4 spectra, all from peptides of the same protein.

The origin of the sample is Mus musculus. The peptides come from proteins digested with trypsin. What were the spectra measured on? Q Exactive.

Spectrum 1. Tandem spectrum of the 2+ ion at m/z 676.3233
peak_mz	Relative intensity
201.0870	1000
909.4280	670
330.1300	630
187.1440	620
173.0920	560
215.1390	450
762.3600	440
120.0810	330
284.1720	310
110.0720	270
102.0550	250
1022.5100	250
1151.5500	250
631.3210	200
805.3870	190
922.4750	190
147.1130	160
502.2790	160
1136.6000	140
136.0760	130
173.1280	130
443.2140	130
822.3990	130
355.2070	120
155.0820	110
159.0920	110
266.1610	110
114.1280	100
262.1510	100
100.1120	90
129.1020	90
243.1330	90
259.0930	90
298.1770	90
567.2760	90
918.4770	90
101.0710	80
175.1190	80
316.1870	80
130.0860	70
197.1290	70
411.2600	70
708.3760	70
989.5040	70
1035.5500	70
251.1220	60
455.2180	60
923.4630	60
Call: AEELFMEFAHK
Posterior probability: 0.99
Close rivals: nothing close
Marked peaks: Imm-E at 102.06; Imm-H at 110.07; Imm-F at 120.08; y1-H2O+ at 129.10; y1-NH3+ at 130.09; y1+ at 147.11; a2+ at 173.09; b2+ at 201.09; int EL-CO at 215.14; int EL at 243.13; int EE at 259.09; y2-H2O+ at 266.16; y2+ at 284.17; b3+ at 330.13; y3+ at 355.21; b4+ at 443.21; y7++ at 455.22; y4+ at 502.28; y9-H2O++ at 567.28; y5+ at 631.32; y6+ at 762.36; y7+ at 909.43; y8+ at 1022.51; y9+ at 1151.55

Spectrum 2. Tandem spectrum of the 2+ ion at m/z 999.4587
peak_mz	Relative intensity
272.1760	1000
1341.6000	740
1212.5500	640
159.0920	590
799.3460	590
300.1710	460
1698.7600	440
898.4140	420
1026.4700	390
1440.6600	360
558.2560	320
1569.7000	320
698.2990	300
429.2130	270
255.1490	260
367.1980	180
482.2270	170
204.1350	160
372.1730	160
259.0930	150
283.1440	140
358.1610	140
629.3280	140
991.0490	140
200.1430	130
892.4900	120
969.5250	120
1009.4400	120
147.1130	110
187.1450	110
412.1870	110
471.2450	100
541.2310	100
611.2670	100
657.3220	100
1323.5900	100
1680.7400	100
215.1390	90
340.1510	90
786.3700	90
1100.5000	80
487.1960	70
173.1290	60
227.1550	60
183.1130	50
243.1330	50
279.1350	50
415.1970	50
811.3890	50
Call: WLEEVEWQVTSEDYGK
Posterior probability: 0.99
Close rivals: nothing close
Marked peaks: y1+ at 147.11; Imm-W at 159.09; y2+ at 204.14; int LE-CO at 215.14; int LE at 243.13; int EE at 259.09; a2+ at 272.18; b2+ at 300.17; int EEV-H2O at 340.15; int EEV at 358.16; y3+ at 367.20; int VEW at 415.20; b3+ at 429.21; int LEEV at 471.25; y4+ at 482.23; b4+ at 558.26; y5+ at 611.27; a5+ at 629.33; b5+ at 657.32; y6+ at 698.30; b6+ at 786.37; y7+ at 799.35; y8+ at 898.41; y9-NH3+ at 1009.44; y9+ at 1026.47; b8+ at 1100.50; y10+ at 1212.55; y11-H2O+ at 1323.59; y11+ at 1341.60; y12+ at 1440.66; y13+ at 1569.70; y14-H2O+ at 1680.74; y14+ at 1698.76

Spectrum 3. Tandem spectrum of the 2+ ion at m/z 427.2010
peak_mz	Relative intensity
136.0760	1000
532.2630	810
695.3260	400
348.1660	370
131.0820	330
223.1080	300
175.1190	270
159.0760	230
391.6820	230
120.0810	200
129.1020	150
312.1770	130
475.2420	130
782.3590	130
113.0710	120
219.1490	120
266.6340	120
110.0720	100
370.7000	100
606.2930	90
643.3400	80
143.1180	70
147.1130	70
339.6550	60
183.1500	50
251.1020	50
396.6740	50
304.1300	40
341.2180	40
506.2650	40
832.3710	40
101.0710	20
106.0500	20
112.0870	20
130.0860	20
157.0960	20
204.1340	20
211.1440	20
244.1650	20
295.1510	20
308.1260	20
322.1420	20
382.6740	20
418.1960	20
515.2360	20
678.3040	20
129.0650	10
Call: ASYGYHR
Posterior probability: 0.99
Close rivals: nothing close
Marked peaks: Imm-H at 110.07; Imm-R-NH3 at 112.09; a2+ at 131.08; Imm-Y at 136.08; b2+ at 159.08; y1+ at 175.12; int SY-CO at 223.11; int SY at 251.10; y4++ at 266.63; y2-NH3+ at 295.15; b3-H2O+ at 304.13; int SYG at 308.13; y2+ at 312.18; b3+ at 322.14; y5-NH3++ at 339.66; y5++ at 348.17; y6-H2O++ at 382.67; y6++ at 391.68; parent-H2O++ at 418.20; y3+ at 475.24; y4-NH3+ at 515.24; y4+ at 532.26; y5-NH3+ at 678.30; y5+ at 695.33; y6+ at 782.36

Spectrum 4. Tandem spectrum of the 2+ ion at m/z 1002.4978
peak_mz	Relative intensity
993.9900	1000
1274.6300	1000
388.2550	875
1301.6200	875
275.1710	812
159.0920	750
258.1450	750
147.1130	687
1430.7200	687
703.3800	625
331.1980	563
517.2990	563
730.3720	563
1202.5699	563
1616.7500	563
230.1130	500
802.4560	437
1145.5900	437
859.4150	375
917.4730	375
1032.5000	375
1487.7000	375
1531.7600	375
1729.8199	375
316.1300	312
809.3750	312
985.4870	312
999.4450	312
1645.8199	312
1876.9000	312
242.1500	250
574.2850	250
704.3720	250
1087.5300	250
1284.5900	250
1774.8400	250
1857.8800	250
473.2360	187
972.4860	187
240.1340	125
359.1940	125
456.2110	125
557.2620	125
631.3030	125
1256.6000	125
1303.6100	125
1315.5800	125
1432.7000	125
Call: KTENTGVELDDVWELQK
Posterior probability: 0.99
Close rivals: nothing close
Marked peaks: y1+ at 147.11; Imm-W at 159.09; int LQ at 242.15; y2-NH3+ at 258.15; y2+ at 275.17; int WE at 316.13; a3+ at 331.20; b3+ at 359.19; y3+ at 388.26; b4-NH3+ at 456.21; b4+ at 473.24; y4+ at 517.30; b5-NH3+ at 557.26; b5+ at 574.29; b6+ at 631.30; y5+ at 703.38; b7+ at 730.37; y6+ at 802.46; b8+ at 859.42; y7+ at 917.47; b9+ at 972.49; parent-NH3++ at 993.99; y8+ at 1032.50; b10+ at 1087.53; y9+ at 1145.59; b11+ at 1202.57; y10-H2O+ at 1256.60; y10+ at 1274.63; b12-NH3+ at 1284.59; b12+ at 1301.62; y12+ at 1430.72; b13+ at 1487.70; y13+ at 1531.76; b14+ at 1616.75; y14+ at 1645.82; b15+ at 1729.82; y15+ at 1774.84; b16+ at 1857.88

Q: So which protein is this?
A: Spectrin alpha chain, erythrocytic 1 (Spta1, P08032).